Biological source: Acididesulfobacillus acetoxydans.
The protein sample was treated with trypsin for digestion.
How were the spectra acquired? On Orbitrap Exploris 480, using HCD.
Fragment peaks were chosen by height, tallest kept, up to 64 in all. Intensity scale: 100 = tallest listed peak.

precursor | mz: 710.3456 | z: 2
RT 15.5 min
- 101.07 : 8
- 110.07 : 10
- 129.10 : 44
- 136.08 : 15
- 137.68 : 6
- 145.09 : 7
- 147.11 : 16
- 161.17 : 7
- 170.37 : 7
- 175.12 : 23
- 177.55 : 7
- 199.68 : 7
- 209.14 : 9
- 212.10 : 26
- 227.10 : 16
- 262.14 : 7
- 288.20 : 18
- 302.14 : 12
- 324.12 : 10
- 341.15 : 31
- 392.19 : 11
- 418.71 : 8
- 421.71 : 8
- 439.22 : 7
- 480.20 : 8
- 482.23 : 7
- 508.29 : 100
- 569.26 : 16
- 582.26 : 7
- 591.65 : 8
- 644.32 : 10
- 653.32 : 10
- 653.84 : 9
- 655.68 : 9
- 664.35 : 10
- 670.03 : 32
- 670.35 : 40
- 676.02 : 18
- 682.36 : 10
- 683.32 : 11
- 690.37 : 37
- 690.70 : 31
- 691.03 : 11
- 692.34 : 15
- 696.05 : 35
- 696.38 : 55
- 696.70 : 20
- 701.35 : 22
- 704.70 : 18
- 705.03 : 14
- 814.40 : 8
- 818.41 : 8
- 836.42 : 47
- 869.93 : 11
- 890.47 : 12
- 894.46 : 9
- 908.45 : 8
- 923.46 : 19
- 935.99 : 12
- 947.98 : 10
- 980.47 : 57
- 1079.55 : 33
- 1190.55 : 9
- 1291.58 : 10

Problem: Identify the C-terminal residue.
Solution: Lysine, written K.

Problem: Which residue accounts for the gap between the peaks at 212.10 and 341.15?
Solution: Observed 129.05, residue mass 129.04, matched to glutamate (E).

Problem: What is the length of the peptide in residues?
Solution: Residues: 14.

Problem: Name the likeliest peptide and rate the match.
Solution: NPEVGSPGISGYDK - 99%

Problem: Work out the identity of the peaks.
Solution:
| m/z | ion |
|---|---|
| 129.10 | y1-H2O |
| 136.08 | imm(Y) |
| 147.11 | y1 |
| 212.10 | b2 |
| 262.14 | y2 |
| 324.12 | b3-NH3 |
| 341.15 | b3 |
| 418.71 | y8^2+ |
| 569.26 | y5 |
| 644.32 | y13-H2O^2+ |
| 653.32 | y13^2+ |
| 818.41 | y8-H2O |
| 836.42 | y8 |
| 923.46 | y9 |
| 980.47 | y10 |
| 1079.55 | y11 |

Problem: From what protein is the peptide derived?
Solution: Oligopeptide-binding protein AppA (DEACI_0156, A0A8S0X2W0), residues 140 to 153.